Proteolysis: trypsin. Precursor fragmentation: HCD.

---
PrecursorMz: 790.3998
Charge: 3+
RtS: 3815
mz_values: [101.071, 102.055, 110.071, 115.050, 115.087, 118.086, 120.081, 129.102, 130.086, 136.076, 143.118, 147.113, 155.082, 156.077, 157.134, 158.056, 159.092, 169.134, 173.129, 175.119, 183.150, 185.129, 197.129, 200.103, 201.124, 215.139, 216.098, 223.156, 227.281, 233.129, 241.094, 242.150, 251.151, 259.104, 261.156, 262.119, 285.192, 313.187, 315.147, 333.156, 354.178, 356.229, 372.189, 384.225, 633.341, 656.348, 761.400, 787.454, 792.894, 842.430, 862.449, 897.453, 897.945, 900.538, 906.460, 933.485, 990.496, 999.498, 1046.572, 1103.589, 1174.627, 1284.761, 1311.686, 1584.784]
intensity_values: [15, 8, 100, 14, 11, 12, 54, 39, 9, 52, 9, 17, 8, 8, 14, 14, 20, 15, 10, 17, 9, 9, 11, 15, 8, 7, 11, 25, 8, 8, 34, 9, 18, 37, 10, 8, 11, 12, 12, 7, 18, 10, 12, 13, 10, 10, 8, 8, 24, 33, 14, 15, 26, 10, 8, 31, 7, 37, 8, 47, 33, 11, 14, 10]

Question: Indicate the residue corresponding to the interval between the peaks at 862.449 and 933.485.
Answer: The difference is 71.036, which corresponds to alanine (A), residue mass 71.037.

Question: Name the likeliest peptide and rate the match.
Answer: [Carbamyl]-NTLWQVGTDHAGIATQMVVER
Est. probability: 90%

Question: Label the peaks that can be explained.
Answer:
101.07  immonium Q
102.06  immonium E
110.07  immonium H
157.13  internal IA-CO
158.06  b1
159.09  immonium W
175.12  y1
185.13  internal IA
197.13  internal TL-H2O
215.14  internal TL
241.09  b2-H2O
242.15  internal AGI
259.10  b2
313.19  internal AGIA
315.15  internal WQ
354.18  b3-H2O
372.19  b3
633.34  y5
656.35  y12 2+
761.40  y6
792.89  y15 2+
862.45  y7
897.45  y17-H2O 2+
897.95  y17-NH3 2+
906.46  y17 2+
933.49  y8
990.50  y18-H2O 2+
999.50  y18 2+
1046.57  y9
1103.59  y10
1174.63  y11
1311.69  y12
1584.78  y15

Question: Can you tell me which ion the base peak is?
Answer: What appears at m/z 110.071 is immonium H, namely the immonium ion of histidine.

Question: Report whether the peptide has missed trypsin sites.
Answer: No, none.

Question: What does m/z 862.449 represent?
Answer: The ion observed at m/z 862.449 is y7. It represents the last 7 residues (TQMVVER), charge 1+.